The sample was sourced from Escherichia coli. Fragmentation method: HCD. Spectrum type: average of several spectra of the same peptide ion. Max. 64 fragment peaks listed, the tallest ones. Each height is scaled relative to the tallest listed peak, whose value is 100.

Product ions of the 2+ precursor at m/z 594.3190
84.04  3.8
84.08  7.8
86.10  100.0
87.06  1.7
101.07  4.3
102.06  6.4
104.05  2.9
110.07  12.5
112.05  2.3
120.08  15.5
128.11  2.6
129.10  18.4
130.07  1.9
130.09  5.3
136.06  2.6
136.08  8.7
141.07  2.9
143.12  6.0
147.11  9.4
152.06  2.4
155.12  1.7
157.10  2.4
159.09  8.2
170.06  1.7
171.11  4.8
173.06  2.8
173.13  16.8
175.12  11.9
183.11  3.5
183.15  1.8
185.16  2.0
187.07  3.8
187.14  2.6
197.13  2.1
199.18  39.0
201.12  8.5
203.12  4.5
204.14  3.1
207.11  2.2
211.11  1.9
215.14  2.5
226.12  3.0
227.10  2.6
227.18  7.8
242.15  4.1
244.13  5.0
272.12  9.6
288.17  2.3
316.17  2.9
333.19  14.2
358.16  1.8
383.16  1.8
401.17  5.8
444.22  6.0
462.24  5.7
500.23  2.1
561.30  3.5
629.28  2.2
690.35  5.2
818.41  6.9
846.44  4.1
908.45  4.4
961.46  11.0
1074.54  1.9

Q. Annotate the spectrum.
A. 84.04 -> immonium E-18; 84.08 -> immonium K-17; 86.10 -> immonium L/I; 102.06 -> immonium E; 129.10 -> y1-18; 130.09 -> y1-17; 147.11 -> y1; 157.10 -> int(GV); 159.09 -> immonium W; 173.06 -> int(DG); 199.18 -> a2; 227.18 -> b2; 272.12 -> int(DGV); 316.17 -> y2-17; 333.19 -> y2; 358.16 -> int(EVE); 401.17 -> int(DGVE); 444.22 -> y3-18; 462.24 -> y3; 561.30 -> y4; 690.35 -> y5; 846.44 -> y7; 961.46 -> y8; 1074.54 -> y9

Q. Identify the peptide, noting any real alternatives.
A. LLDGVEVEWK, probability 0.99

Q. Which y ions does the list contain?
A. y1, y2, y3, y4, y5, y7, y8 and y9.